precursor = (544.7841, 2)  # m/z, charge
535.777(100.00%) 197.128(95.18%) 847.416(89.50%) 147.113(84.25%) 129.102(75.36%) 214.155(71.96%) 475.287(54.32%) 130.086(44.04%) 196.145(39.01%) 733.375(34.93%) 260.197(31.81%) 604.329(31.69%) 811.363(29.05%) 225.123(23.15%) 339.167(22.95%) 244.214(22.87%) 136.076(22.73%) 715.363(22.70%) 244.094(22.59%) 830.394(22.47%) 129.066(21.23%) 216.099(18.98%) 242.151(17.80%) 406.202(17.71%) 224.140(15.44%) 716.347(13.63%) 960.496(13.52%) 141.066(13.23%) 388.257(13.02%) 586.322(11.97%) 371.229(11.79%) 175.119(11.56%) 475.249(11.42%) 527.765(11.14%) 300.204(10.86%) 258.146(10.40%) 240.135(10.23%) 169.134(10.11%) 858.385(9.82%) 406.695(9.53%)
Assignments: y1-H2O (129.102), y1-NH3 (130.086), y1 (147.113), a2 (214.155), internal SQ (216.099), b2-H2O (224.140), b2-NH3 (225.123), b2 (242.151), internal NE (244.094), y2 (260.197), b3-NH3 (339.167), y3-NH3 (371.229), y3 (388.257), y4 (475.287), prec-H2O^2 (535.777), y5-H2O (586.322), y5 (604.329), y6-H2O (715.363), y6-NH3 (716.347), y6 (733.375), b7-H2O (811.363), y7-NH3 (830.394), y7 (847.416), y8 (960.496)
Best match: QLNEESQIK (prob. 99%)
PTMs: none
Chemical formula: C45H77N13O18
Monoisotopic mass: 1087.5510 Da
Matched intensity: 73%
Cleavages seen: 8 of 8
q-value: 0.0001
Protein: Pep3/Vps18 beta-propeller domain-containing protein (EHI_040650, C4M5P4)
Residues: 729-737
Neutral mass: 1087.554 Da

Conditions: Sample origin: Entamoeba histolytica HM-1:IMSS. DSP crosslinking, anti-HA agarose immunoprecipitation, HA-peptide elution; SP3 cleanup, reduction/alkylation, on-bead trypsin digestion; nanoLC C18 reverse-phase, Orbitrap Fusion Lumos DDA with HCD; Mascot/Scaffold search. Sample details: strain: HM-1:IMSS; material: trophozoites; genotype: HA-EhRacM overexpression; treatment: DSP crosslinking; medium: BIS medium; extract: anti-HA co-immunoprecipitation eluate. Protease used: trypsin. Spectrometer: Orbitrap Fusion Lumos.